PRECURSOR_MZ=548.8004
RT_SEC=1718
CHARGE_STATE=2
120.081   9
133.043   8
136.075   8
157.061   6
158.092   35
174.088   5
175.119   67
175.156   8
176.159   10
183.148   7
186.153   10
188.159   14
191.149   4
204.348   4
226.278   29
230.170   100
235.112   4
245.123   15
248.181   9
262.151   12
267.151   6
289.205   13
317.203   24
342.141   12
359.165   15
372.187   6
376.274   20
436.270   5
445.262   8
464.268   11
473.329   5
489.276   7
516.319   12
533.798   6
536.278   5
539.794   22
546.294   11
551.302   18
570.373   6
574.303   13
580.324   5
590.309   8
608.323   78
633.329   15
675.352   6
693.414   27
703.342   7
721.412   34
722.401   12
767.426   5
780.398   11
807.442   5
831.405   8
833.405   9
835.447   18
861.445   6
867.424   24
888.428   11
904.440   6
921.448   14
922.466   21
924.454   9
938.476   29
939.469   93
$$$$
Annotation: 175.119 y1; 262.151 y2; 489.276 y4; 546.294 y5; 633.329 y6; 780.398 y7; 317.203 b1; 464.268 b2; 551.302 b3; 608.323 b4; 721.412 b5; 835.447 b6; 922.466 b7; 158.092 y1-NH3; 245.123 y2-NH3; 359.165 y3-NH3; 590.309 b4-H2O; 289.205 a1; 436.270 a2; 580.324 a4; 693.414 a5; 539.794 prec-H2O^2; 372.187 int. SGLN; 120.081 Imm-F; 230.170 tag ion
Best match: [TMT6plex]-SFSGLNSR [0.99]
Modifications: a TMT 6/10/11-plex tag on the N-terminus; Chemical formula: C44[13C]4H78N13[15N]O15; Theoretical neutral mass: 1095.5876 Da; Precursor mass error: -1.2 ppm; Observed mass: 1095.586 Da

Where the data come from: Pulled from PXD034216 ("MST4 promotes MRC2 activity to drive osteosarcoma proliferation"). This sample is of Homo sapiens origin. Sample conditions: strain: SaOS-2; material: osteosarcoma cells; tmt mix: MST4 overexpression and empty vector control, three replicates each. The peptides result from digestion with trypsin. Instrument = Orbitrap Fusion; fragmentation = HCD.